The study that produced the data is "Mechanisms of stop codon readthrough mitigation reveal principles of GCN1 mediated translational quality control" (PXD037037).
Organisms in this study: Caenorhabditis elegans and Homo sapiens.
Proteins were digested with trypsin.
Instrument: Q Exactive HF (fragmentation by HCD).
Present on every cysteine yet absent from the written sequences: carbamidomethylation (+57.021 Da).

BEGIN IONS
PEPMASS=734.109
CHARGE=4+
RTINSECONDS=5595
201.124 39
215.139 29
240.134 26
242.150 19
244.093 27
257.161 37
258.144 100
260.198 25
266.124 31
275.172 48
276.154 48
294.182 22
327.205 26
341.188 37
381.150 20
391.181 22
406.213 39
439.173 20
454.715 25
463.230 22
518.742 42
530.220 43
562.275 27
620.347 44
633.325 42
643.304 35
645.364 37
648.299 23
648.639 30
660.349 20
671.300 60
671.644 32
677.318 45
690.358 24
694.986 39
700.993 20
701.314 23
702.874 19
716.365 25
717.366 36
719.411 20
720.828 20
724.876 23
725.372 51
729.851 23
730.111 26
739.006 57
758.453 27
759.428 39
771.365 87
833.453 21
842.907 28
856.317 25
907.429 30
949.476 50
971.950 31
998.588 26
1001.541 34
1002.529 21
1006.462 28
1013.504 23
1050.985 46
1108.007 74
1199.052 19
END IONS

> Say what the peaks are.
{"258.144": "y2-NH3", "771.365": "b6", "1108.007": "b18^2+", "739.006": "b18^3+", "949.476": "y16^2+", "275.172": "y2", "1050.985": "b17^2+", "677.318": "b16^3+", "620.347": "y5", "530.220": "b4", "633.325": "y16^3+", "518.742": "b8^2+", "201.124": "int VT", "406.213": "y3", "257.161": "y2-H2O", "643.304": "b5", "266.124": "int QH", "971.950": "b15^2+", "648.639": "b15^3+ M+1", "907.429": "b14^2+", "215.139": "int LT", "842.907": "b13^2+", "1006.462": "b16-H2O^2+", "562.275": "b13^3+", "454.715": "b7^2+", "729.851": "parent-NH3^4+", "1013.504": "y17^2+", "648.299": "b15^3+", "833.453": "y7", "719.411": "y6", "700.993": "b17^3+", "1199.052": "b20-H2O^2+", "242.150": "int LQ"}

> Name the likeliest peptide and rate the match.
* RDEELQHQLTRYDEESANVTLMQK | very strong

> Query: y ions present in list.
y2, y3, y5, y6, y7, y16 and y17.

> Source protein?
Myosin-11 (nmy-1, Q20641, Caenorhabditis elegans), residues 1087 to 1110.